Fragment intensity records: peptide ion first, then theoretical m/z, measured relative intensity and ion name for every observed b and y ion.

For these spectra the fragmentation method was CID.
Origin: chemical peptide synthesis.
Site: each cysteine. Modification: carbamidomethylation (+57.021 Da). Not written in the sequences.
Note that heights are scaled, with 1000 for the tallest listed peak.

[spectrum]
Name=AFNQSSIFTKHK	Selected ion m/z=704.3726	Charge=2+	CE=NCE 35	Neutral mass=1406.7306
m/z	Intensität	Zuordnung
284.172	167	y2+
333.156	56	b3+
387.237	111	y6++
412.267	56	y3+
461.214	111	b4+
474.269	389	y8++
513.314	333	y4+
538.298	111	y9++
548.246	111	b5+
562.790	167	b10++
595.320	611	y10++
631.320	167	b11++
635.278	111	b6+
660.383	1000	y5+
668.854	389	y11++
748.362	56	b7+
773.467	222	y6+
860.499	389	y7+
895.431	111	b8+
947.531	667	y8+
996.479	56	b9+
1075.589	167	y9+
1124.573	111	b10+
1189.632	111	y10+
1261.632	56	b11+

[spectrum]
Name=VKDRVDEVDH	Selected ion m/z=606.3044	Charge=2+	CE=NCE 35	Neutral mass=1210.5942
m/z	Intensität	Zuordnung
228.171	90	b2+
271.104	164	y2+
343.198	104	b3+
370.172	90	y3+
421.722	45	b7++
471.256	597	b8++
492.723	343	y8++
499.299	299	b4+
528.770	702	b9++
713.394	388	b6+
842.437	179	b7+
869.411	134	y7+
941.505	388	b8+
984.438	45	y8+
1056.532	1000	b9+

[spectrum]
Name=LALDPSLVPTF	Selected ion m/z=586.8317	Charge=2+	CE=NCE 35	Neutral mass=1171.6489
m/z	Intensität	Zuordnung
166.086	20	y1+
185.128	30	b2+
267.134	20	y2+
298.213	40	b3+
364.187	850	y3+
413.239	130	b4+
463.255	380	y4+
510.292	30	b5+
576.339	20	y5+
597.324	10	b6+
663.371	10	y6+
710.408	450	b7+
760.424	110	y7+
809.477	1000	b8+
875.451	40	y8+
906.529	10	b9+
988.535	20	y9+
1007.577	160	b10+

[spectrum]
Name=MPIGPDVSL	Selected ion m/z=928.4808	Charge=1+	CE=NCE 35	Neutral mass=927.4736
m/z	Intensität	Zuordnung
342.185	70	b3+
399.206	70	b4+
496.259	30	b5+
530.282	280	y5+
587.304	630	y6+
611.286	310	b6+
700.388	190	y7+
710.354	1000	b7+
797.386	580	b8+

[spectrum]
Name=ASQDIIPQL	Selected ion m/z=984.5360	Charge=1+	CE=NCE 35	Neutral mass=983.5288
m/z	Intensität	Zuordnung
357.213	450	y3+
402.162	40	b4+
470.297	130	y4+
515.246	160	b5+
583.381	50	y5+
628.330	1000	b6+
725.383	20	b7+
826.467	20	y7+
853.441	100	b8+

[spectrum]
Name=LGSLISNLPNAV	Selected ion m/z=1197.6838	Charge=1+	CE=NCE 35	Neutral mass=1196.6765
m/z	Intensität	Zuordnung
400.219	180	y4+
484.313	10	b5+
513.303	110	y5+
627.346	50	y6+
685.388	160	b7+
714.378	220	y7+
798.472	1000	b8+
827.462	110	y8+
895.525	30	b9+
940.546	40	y9+
1009.568	110	b10+
1027.578	70	y10+
1080.605	860	b11+

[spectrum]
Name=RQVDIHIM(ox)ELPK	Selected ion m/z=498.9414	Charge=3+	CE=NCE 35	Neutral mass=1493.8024
m/z	Intensität	Zuordnung
147.113	14	y1+
244.166	260	y2+
285.167	41	b2+
357.250	137	y3+
373.709	68	y6++
375.206	425	b6++
384.235	137	b3+
431.748	123	b7++
442.239	1000	y7++
486.292	55	y4+
505.266	96	b8++
556.294	27	y9++
569.787	671	b9++
612.346	466	b5+
626.329	411	b10++
633.328	274	y5+
669.858	27	y11++
674.856	41	b11++
746.412	835	y6+
749.405	96	b6+
862.489	41	b7+
883.471	27	y7+